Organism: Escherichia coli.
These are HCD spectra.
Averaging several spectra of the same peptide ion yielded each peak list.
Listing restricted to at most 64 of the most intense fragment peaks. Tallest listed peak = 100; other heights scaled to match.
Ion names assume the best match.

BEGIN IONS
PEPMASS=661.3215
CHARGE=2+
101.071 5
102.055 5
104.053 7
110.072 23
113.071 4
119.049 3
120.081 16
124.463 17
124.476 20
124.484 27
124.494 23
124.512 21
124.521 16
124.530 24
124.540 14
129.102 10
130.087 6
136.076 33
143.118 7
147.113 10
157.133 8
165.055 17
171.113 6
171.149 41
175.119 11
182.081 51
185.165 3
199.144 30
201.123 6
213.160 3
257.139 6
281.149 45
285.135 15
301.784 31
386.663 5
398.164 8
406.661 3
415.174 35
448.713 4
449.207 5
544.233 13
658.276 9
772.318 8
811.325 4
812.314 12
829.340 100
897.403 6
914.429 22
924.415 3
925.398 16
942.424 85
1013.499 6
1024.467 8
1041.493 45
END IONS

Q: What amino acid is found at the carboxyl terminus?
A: It is tyrosine (Y).

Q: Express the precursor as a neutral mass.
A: A neutral mass of 1320.628 Da follows from (m/z − 1.00728) × 2.

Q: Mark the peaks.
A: 101.07 (imm Q) | 104.05 (imm M) | 110.07 (imm H) | 120.08 (imm F) | 136.08 (imm Y) | 143.12 (int GI-CO) | 171.11 (int GI) | 171.15 (int VV-CO) | 182.08 (y1+) | 185.17 (int IV-CO) | 199.14 (int VV) | 213.16 (int IV) | 257.14 (a2+) | 281.15 (y2+) | 285.14 (b2+) | 386.66 (b6++) | 398.16 (b3-H2O+) | 406.66 (b7-NH3++) | 415.17 (b7++) | 544.23 (b4+) | 658.28 (b5+) | 772.32 (b6+) | 811.33 (b7-H2O+) | 812.31 (b7-NH3+) | 829.34 (b7+) | 914.43 (a8+) | 924.42 (b8-H2O+) | 925.40 (b8-NH3+) | 942.42 (b8+) | 1013.50 (a9+) | 1024.47 (b9-NH3+) | 1041.49 (b9+)

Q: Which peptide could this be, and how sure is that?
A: {"HFMQNNGIVVY": "high, 99%"}

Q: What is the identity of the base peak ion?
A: For m/z 829.340, the assignment is b7+: the first 7 residues (HFMQNNG), charge 1+.

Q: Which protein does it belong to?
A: Shikimate kinase 2 (aroL, P0A6E1), residues 89 to 99.